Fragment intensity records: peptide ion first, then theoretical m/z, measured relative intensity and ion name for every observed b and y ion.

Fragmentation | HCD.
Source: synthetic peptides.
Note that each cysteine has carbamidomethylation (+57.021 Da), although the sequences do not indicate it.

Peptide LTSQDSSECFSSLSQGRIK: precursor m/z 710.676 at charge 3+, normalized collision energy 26
958.4443/100 <y17 2+>
850.8990/58 <y15 2+>
1008.9682/30 <y18 2+>
793.3856/28 <y14 2+>
215.1390/20 <b2>
914.9283/16 <y16 2+>
749.8696/10 <y13 2+>
147.1128/8 <y1>
688.4100/7 <y6>
706.3536/7 <y12 2+>
641.8323/5 <y11 2+>
975.5582/5 <y9>
545.2566/4 <b5>
888.5261/4 <y8>
632.2886/3 <b6>
992.4575/2 <b18 2+>

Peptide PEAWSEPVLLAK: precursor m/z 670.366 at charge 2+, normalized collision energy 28
227.1026/100 <b2>
298.1397/87 <b3>
856.5139/77 <y8>
1113.6302/67 <y10>
147.1128/56 <y1>
1042.5931/47 <y9>
1242.6729/22 <y11>
640.4392/22 <y6>
1009.4989/20 <b9>
218.1499/18 <y2>
769.4818/17 <y7>
484.2191/16 <b4>
557.3188/12 <y10 2+>

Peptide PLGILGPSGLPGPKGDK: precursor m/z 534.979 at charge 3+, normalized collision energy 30
698.3832/100 <y7>
349.6952/51 <y7 2+>
611.8431/39 <y13 2+>
211.1441/29 <b2>
526.7904/29 <y11 2+>
555.3011/26 <y12 2+>
268.1656/26 <b3>
792.4614/25 <b9>
696.8959/25 <y15 2+>
381.2496/22 <b4>
147.1128/22 <y1>
551.3552/12 <b6>
494.3337/10 <b5>
1109.5950/9 <y12>
544.3090/9 <y5>
955.5208/9 <y10>
868.4887/8 <y9>
753.4379/7 <y16 2+>
601.3304/7 <y6>
1052.5735/6 <y11>
319.1612/4 <y3>